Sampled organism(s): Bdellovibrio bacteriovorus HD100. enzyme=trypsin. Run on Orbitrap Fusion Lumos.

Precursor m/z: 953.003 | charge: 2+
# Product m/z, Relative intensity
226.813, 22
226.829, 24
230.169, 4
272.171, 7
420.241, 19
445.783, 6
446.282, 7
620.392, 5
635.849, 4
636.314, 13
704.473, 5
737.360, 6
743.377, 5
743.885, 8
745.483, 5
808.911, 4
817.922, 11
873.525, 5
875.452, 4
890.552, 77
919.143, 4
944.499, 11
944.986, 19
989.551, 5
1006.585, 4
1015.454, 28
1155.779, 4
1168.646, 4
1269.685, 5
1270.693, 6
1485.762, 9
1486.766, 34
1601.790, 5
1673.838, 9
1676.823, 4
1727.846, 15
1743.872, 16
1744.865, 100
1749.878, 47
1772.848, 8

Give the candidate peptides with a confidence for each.
1) (tmtpro)-DSETYDWK(tmtpro)PR	99%

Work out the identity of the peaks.
272.171 = y2, 420.241 = b1, 636.314 = b3, 704.473 = y3, 737.360 = b4, 743.377 = y9^2+, 743.885 = y9^2+ iso1, 808.911 = b8-NH3^2+, 873.525 = y4-NH3, 890.552 = y4, 944.499 = prec-NH3^2+, 1015.454 = b6, 1168.646 = y6, 1269.685 = y7, 1270.693 = y7 iso1, 1485.762 = y9

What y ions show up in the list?
y2, y3, y4, y6, y7 and y9.

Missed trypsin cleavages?
None were missed.